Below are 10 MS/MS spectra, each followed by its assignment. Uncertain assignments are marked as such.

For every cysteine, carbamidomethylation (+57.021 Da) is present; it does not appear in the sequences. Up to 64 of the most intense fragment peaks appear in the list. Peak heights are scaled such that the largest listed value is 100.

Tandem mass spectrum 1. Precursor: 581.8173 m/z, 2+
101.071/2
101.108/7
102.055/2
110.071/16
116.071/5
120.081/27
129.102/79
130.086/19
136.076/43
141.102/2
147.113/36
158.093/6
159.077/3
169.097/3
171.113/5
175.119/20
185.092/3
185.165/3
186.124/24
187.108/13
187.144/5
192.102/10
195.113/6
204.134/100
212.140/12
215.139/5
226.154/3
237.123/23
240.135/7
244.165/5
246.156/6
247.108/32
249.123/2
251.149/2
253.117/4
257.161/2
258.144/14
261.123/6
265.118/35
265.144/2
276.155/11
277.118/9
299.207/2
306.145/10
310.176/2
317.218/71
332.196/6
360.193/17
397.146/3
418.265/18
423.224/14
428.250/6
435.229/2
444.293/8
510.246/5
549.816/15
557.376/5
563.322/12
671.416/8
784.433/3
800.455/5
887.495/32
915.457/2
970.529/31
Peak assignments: [(175.119, "y1 +R"), (444.293, "y4 +AVV"), (557.376, "y5 +L"), (671.416, "y6 +N"), (800.455, "y7 +E"), (887.495, "y8 +S"), (158.093, "y1-NH3"), (257.161, "y2-NH3"), (970.529, "y9-CH4SO"), (212.140, "b2-CH4SO"), (101.108, "a1"), (549.816, "precursor-CH4SO++"), (102.055, "Imm-E")]
Rank 1: KM[Oxidation]SENLAVVR
Posterior probability: 90%
Other possibilities: none

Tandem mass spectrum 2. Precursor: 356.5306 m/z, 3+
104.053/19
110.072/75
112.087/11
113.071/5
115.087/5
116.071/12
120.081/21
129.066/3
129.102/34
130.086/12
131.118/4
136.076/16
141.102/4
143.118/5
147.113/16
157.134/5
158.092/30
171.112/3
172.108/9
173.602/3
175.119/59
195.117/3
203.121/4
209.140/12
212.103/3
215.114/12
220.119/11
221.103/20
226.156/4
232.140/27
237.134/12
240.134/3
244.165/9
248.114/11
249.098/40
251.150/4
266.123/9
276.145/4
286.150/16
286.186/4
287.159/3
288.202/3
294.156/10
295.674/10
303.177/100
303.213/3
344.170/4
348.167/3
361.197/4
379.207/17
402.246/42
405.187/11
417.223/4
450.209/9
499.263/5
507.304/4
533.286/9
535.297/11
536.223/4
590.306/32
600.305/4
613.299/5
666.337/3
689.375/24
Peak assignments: [(175.119, "y1 +R"), (232.140, "y2 +G"), (303.177, "y3 +A"), (402.246, "y4 +V"), (533.286, "y5 +M"), (590.306, "y6 +G"), (689.375, "y7 +V"), (379.207, "b3 +LQH"), (535.297, "b5 +VG"), (666.337, "b6 +M"), (158.092, "y1-NH3"), (215.114, "y2-NH3"), (286.150, "y3-NH3"), (361.197, "b3-H2O"), (507.304, "a5"), (129.066, "internal AG"), (143.118, "internal VA-CO"), (171.112, "internal VA"), (209.140, "internal HV-CO"), (237.134, "internal HV"), (266.123, "internal QH"), (294.156, "internal HVG"), (104.053, "Imm-M"), (110.072, "Imm-H"), (112.087, "Imm-R-NH3")]
Rank 1: LQHVGMVAGR
Posterior probability: 99%
Other possibilities: none

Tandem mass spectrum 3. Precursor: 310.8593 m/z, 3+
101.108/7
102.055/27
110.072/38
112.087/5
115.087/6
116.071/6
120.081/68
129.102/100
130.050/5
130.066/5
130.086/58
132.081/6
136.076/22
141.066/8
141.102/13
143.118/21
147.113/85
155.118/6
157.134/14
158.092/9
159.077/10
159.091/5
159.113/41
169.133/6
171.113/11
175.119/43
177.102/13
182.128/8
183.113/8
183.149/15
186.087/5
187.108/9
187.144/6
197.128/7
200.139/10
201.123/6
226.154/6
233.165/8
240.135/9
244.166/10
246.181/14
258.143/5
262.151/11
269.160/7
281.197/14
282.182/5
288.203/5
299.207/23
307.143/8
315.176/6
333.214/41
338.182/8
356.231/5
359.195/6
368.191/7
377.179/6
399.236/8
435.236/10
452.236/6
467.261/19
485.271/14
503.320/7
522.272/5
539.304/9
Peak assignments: [(147.113, "y1 +K"), (246.181, "y2 +V"), (333.214, "y3 +S"), (503.320, "y5 +GL"), (200.139, "b2 +KA"), (299.207, "b3 +V"), (485.271, "b5 +EG"), (129.102, "y1-H2O"), (130.086, "y1-NH3"), (182.128, "b2-H2O"), (183.113, "b2-NH3"), (281.197, "b3-H2O"), (282.182, "b3-NH3"), (141.102, "b3-H2O++"), (467.261, "b5-H2O"), (101.108, "a1"), (240.135, "internal GLS-H2O"), (258.143, "internal GLS"), (102.055, "Imm-E")]
Rank 1: KAVEGLSVK
Posterior probability: 99%
Other possibilities: none

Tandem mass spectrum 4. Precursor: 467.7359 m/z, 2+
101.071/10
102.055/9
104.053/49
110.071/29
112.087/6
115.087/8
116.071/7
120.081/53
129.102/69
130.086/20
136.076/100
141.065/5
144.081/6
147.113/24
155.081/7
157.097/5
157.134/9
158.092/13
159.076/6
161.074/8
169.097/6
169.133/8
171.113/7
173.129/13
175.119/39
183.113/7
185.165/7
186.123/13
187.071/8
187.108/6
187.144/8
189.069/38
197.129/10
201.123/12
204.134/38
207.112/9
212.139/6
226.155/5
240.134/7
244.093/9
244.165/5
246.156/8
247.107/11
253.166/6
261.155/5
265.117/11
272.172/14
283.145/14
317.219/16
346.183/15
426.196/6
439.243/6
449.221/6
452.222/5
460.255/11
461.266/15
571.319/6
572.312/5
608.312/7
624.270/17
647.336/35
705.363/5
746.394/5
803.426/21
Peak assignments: [(147.113, "y1 +K"), (204.134, "y2 +G"), (317.219, "y3 +I"), (647.336, "y7"), (803.426, "y9 +GV"), (189.069, "b2 +MG"), (129.102, "y1-H2O"), (130.086, "y1-NH3"), (186.123, "y2-H2O"), (187.108, "y2-NH3"), (161.074, "a2"), (244.093, "internal GEG"), (102.055, "Imm-E"), (104.053, "Imm-M")]
Rank 1: MGVGEGSIGK
Posterior probability: 99%
Other possibilities: none

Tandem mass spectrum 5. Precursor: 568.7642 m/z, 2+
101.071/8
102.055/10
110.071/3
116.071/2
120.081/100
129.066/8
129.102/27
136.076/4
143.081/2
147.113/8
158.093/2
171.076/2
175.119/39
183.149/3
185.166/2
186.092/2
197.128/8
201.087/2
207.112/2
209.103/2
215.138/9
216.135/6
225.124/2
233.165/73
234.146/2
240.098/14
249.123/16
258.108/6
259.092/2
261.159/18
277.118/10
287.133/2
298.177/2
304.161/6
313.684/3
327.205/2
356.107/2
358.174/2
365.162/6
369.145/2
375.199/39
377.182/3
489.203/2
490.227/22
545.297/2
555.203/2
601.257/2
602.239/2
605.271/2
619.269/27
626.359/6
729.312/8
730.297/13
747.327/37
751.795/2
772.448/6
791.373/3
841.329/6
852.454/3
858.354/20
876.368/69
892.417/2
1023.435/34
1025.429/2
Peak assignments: [(175.119, "y1 +R"), (304.161, "y2 +E"), (375.199, "y3 +A"), (490.227, "y4 +D"), (619.269, "y5 +E"), (747.327, "y6 +Q"), (876.368, "y7 +E"), (1023.435, "y8 +F"), (261.159, "b2 +IF"), (158.093, "y1-NH3"), (287.133, "y2-NH3"), (358.174, "y3-NH3"), (601.257, "y5-H2O"), (602.239, "y5-NH3"), (729.312, "y6-H2O"), (730.297, "y6-NH3"), (365.162, "y6-H2O++"), (858.354, "y7-H2O"), (233.165, "a2"), (201.087, "internal AE"), (240.098, "internal EQ-H2O"), (249.123, "internal FE-CO"), (258.108, "internal EQ"), (277.118, "internal FE"), (101.071, "Imm-Q"), (102.055, "Imm-E"), (120.081, "Imm-F")]
Rank 1: IFEQEDAER
Posterior probability: 99%
Other possibilities: none

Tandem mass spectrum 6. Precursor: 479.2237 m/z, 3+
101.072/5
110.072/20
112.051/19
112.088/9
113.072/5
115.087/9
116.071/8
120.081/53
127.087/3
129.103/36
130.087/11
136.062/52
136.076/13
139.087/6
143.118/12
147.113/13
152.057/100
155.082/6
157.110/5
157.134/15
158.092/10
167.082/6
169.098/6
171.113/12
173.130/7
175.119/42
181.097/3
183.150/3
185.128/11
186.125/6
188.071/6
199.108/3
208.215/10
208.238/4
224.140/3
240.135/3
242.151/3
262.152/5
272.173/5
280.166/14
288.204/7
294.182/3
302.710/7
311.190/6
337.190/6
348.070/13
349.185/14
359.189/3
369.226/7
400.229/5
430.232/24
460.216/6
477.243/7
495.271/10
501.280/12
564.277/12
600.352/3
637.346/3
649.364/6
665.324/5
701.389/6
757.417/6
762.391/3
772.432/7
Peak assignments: [(175.119, "y1 +R"), (262.152, "y2 +S"), (349.185, "y3 +S"), (477.243, "y4 +Q"), (564.277, "y5 +S"), (665.324, "y6 +T"), (186.125, "b2 +KG"), (157.110, "y1-H2O"), (158.092, "y1-NH3"), (460.216, "y4-NH3"), (169.098, "b2-NH3"), (337.190, "b7-H3PO4++"), (101.072, "Imm-Q"), (112.088, "Imm-R-NH3"), (120.081, "Imm-F")]
Rank 1: KGSIGT[Phospho]FTSQSSR
Posterior probability: 65%
Other possibilities: KGS[Phospho]IGTFTSQSSR, 35%

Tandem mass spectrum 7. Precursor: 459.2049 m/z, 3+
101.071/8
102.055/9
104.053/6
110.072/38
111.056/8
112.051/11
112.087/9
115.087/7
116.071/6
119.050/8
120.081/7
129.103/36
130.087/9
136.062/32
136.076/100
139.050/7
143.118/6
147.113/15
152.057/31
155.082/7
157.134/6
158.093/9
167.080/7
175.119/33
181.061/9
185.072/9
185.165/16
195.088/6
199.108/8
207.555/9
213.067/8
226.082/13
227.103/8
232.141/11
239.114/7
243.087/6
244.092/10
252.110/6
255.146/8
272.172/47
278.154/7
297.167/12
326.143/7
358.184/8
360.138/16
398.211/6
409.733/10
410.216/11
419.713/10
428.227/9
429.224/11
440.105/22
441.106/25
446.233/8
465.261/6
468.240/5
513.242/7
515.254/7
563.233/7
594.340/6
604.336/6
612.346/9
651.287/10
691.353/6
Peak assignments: [(175.119, "y1 +R"), (272.172, "y2 +P"), (244.092, "b2 +EN"), (158.093, "y1-NH3"), (255.146, "y2-NH3"), (428.227, "y4-H3PO4"), (612.346, "y6-H3PO4"), (226.082, "b2-H2O"), (102.055, "a1"), (110.072, "Imm-H"), (112.087, "Imm-R-NH3")]
Rank 1: ENSPTHALSS[Phospho]PR
Posterior probability: 50%
Other possibilities: ENS[Phospho]PTHALSSPR, 20%; ENSPTHALS[Phospho]SPR, 15%; ENSPT[Phospho]HALSSPR, 10%

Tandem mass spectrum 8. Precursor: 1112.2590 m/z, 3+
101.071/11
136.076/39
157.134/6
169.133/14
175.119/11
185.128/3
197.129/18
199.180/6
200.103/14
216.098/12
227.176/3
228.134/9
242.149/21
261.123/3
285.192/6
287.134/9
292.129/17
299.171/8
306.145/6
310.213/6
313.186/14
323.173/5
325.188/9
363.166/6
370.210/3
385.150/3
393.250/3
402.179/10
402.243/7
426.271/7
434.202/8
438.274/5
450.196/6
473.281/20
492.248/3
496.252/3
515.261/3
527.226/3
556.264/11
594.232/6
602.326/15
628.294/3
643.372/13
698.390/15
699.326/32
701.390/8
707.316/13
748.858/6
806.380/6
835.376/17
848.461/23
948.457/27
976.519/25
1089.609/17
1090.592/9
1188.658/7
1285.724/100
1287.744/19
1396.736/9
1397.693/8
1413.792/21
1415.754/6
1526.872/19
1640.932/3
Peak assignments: [(175.119, "y1 +R"), (402.243, "y3 +NL"), (473.281, "y4 +A"), (602.326, "y5 +E"), (701.390, "y6 +V"), (848.461, "y7 +F"), (976.519, "y8 +Q"), (1089.609, "y9 +I"), (1188.658, "y10 +V"), (1285.724, "y11 +P"), (643.372, "y11++"), (1413.792, "y12 +Q"), (1526.872, "y13 +I"), (306.145, "b3 +AAY"), (434.202, "b4 +Q"), (594.232, "b5 +C"), (707.316, "b6 +L"), (835.376, "b7 +Q"), (948.457, "b8 +L"), (1396.736, "y12-NH3"), (698.390, "y12-H2O++"), (157.134, "internal AI-CO"), (169.133, "internal PV-CO"), (185.128, "internal AI"), (197.129, "internal PV"), (199.180, "internal II-CO"), (200.103, "internal QA"), (216.098, "internal SQ"), (227.176, "internal II"), (228.134, "internal NL"), (242.149, "internal LQ"), (287.134, "internal SQA"), (292.129, "internal YQ"), (299.171, "internal QAV"), (310.213, "internal PVI"), (313.186, "internal GAAI"), (325.188, "internal QPV"), (363.166, "internal AYQ"), (402.179, "internal QCL"), (426.271, "internal AIIQ"), (450.196, "internal YSQA"), (492.248, "internal QLYS"), (515.261, "internal CLQL"), (101.071, "Imm-Q"), (136.076, "Imm-Y")]
Rank 1: AAYQCLQLYSQAVGAAIIQPVIQFVEANLR
Posterior probability: 99%
Other possibilities: none

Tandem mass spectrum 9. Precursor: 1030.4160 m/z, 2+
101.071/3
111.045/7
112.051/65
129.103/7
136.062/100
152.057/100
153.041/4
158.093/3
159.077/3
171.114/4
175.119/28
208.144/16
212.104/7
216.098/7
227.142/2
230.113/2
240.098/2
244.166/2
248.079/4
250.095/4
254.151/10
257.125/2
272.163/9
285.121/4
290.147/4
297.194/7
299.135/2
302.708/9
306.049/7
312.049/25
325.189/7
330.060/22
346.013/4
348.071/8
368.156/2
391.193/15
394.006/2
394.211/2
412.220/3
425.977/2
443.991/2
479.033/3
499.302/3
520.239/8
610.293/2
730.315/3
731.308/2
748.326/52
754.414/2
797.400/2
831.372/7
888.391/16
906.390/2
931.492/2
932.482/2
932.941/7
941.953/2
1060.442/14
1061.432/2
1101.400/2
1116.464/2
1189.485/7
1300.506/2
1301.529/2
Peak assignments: [(175.119, "y1 +R"), (290.147, "y2 +D"), (391.193, "y3 +T"), (520.239, "y4 +E"), (748.326, "y6 +PM"), (1101.400, "y9 +DGT[Phospho]"), (171.114, "b2 +LG"), (272.163, "b3 +T"), (158.093, "y1-NH3"), (730.315, "y6-H2O"), (731.308, "y6-NH3"), (831.372, "y7-H3PO4"), (888.391, "y8-H3PO4"), (1060.442, "y10-H3PO4"), (1189.485, "y11-H3PO4"), (254.151, "b3-H2O"), (325.189, "b4-H2O"), (412.220, "b5-H2O"), (244.166, "a3"), (212.104, "internal GTA-H2O"), (230.113, "internal GTA"), (101.071, "Imm-Q")]
Rank 1: LGTASSQQEGDGT[Phospho]PMETDR
Posterior probability: 99%
Other possibilities: none

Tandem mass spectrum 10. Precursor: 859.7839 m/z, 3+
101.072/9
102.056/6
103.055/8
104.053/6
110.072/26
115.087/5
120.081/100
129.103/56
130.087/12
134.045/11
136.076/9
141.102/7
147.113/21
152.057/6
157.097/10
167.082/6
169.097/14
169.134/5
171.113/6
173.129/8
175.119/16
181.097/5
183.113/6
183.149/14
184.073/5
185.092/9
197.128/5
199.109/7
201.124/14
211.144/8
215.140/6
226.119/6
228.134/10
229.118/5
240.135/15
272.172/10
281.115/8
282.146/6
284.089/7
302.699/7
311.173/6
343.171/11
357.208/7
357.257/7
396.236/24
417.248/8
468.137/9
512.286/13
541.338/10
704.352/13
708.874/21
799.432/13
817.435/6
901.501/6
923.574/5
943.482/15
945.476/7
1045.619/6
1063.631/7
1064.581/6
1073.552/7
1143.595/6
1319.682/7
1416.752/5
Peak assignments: [(147.113, "y1 +K"), (541.338, "y5"), (357.208, "y7++ +AT"), (901.501, "y9 +TS"), (1064.581, "y10 +Y"), (1319.682, "y13 +PSA"), (1416.752, "y14 +P"), (708.874, "y14++"), (704.352, "b6"), (817.435, "b7 +L"), (129.103, "y1-H2O"), (130.087, "y1-NH3"), (396.236, "b4-H3PO4"), (799.432, "b7-H2O"), (943.482, "b9-H2O"), (1063.631, "b11-H3PO4"), (1143.595, "b11-H2O"), (282.146, "internal SPP"), (136.076, "Imm-Y")]
Rank 1: RGS[Phospho]IPLLGSISPPSAYTSATPSPIK
Posterior probability: 90%
Other possibilities: none

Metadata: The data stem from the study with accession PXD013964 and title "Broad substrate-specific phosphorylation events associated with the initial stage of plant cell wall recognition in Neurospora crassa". Sample source (organism): Neurospora crassa. Digested with trypsin. MS/MS acquired on Q Exactive.